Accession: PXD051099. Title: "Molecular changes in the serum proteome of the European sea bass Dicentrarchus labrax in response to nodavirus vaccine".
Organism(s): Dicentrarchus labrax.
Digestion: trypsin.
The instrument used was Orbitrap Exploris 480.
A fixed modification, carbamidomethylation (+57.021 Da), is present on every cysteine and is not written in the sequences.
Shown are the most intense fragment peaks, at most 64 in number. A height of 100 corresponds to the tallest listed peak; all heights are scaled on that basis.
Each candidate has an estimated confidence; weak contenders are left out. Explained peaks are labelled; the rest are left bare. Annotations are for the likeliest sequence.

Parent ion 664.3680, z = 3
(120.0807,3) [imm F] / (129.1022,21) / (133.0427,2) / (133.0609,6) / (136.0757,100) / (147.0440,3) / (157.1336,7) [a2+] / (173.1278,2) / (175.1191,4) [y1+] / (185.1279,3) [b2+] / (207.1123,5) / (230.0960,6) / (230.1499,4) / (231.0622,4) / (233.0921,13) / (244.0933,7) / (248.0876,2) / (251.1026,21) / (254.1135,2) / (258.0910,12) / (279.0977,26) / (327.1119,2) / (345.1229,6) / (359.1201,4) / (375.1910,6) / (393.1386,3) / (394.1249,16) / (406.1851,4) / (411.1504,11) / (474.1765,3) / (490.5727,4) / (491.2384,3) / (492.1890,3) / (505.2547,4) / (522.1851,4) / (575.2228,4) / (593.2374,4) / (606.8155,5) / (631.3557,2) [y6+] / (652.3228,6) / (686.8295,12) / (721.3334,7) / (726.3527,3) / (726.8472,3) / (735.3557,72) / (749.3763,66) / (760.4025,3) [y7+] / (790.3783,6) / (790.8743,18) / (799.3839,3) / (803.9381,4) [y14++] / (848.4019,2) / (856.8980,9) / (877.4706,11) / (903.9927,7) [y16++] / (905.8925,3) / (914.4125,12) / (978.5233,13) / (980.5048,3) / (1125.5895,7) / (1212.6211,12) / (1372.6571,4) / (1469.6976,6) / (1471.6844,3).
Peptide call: ALSLSLEKFNKETGLANR
Confidence: 90%
Formula: C87H147N25O28; Monoisotopic mass: 1990.0847 Da; Error: -1.3 ppm; Matched intensity: 5%; Cleavages seen: 5 of 17; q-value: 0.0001; Protein: Cystatin fetuin-B-type domain-containing protein (A0A8P4G3X5); Residues: 166-183; Residues whose order the peaks leave open: A1-L2, S3-L4, S5-K11, T13-N17
Likely co-fragmented peptide: YDDQPCSFTKPFVCAR, charge 3, m/z 664.30; its peaks: b2+ 279.10, b3+ 394.12, y4+ 505.25, b4+ 522.19, y5+ 652.32, y6+ 749.38, y7+ 877.47, y8+ 978.52, y9+ 1125.59, y10+ 1212.62, y11+ 1372.66